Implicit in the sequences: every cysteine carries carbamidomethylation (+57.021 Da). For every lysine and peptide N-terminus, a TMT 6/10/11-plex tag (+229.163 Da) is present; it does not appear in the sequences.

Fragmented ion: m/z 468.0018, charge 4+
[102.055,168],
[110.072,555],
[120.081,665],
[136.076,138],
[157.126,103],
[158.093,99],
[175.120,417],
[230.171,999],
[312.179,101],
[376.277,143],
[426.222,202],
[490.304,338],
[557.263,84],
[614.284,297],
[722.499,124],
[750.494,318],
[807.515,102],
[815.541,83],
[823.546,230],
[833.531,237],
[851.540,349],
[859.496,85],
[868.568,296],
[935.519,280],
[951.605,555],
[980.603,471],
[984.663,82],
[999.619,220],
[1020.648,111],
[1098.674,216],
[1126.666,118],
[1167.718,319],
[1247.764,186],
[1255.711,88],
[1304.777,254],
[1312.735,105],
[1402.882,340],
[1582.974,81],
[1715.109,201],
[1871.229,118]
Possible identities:
1) YKTQFEGMNHR - 99%
Molecular formula: C77[13C]8H131N21[15N]2O22S | Calculated monoisotopic mass: 1867.9769 Da | Precursor mass error: +0.6 ppm | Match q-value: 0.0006 | Protein's organism: Homo sapiens
Peak assignments:
| m/z | ion |
|---|---|
| 175.120 | y1 |
| 312.179 | y2 |
| 426.222 | y3 |
| 557.263 | y4 |
| 614.284 | y5 |
| 750.494 | b2 |
| 851.540 | b3 |
| 490.304 | b4^2+ |
| 1126.666 | b5 |
| 1255.711 | b6 |
| 1312.735 | b7 |
| 158.093 | y1-NH3 |
| 833.531 | b3-H2O |
| 722.499 | a2 |
| 823.546 | a3 |
| 1098.674 | a5 |
| 102.055 | E immonium |
| 110.072 | H immonium |
| 120.081 | F immonium |
| 136.076 | Y immonium |
| 230.171 | tag ion |

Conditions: The sample was taken from Homo sapiens. Sample conditions: strain: iPSC line with NKX2-1 GFP and SFTPC tdTomato reporters; material: iPSC-derived alveolar epithelial type 2 cells; genotype: doxycycline-inducible KRAS G12D in AAVS1; extract: whole proteome; tmt mix: doxycycline vs vehicle. The protease here was trypsin. The instrument used was Q Exactive HF-X. Multiply charged fragments may be listed at their singly charged m/z, since the data were charge-deconvoluted.